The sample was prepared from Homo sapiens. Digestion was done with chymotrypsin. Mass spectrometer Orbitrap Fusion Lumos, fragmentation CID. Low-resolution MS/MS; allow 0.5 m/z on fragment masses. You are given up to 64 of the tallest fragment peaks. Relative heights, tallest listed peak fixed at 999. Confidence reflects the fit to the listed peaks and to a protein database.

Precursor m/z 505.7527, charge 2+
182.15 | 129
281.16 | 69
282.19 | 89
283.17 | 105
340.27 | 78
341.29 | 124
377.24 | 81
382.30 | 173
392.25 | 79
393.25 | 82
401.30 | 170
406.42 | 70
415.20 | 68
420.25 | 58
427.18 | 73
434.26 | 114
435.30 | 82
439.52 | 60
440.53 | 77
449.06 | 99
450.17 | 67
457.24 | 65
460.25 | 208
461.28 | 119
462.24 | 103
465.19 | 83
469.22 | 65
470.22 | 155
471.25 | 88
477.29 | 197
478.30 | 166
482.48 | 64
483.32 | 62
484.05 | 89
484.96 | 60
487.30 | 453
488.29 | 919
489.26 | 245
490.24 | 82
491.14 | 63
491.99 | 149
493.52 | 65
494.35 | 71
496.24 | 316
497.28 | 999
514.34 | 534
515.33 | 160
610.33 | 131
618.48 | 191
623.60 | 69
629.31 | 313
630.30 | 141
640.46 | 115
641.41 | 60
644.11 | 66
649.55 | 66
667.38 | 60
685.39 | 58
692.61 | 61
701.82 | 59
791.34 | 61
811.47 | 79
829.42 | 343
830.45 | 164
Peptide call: ASIEIDSLY
Estimated probability: 99%
Also possible: n/a
Chemical formula: C45H71N9O17 | Precursor error: -5.9 ppm | Share of listed intensity explained: 35% | Bond coverage: 4 of 8 | Neutral mass: 1009.491 Da | Cleavage: one end was not made by the enzyme | Stretches of unproven order: A1-E4, S7-L8
Matched peaks: 182.15 [y1]; 382.30 [y3]; 401.30 [b4]; 497.28 [y4]; 514.34 [b5]; 515.33 [b5 iso1]; 610.33 [y5]; 629.31 [b6]; 630.30 [b6 iso1]; 811.47 [b8-18]; 829.42 [b8]; 830.45 [b8 iso1]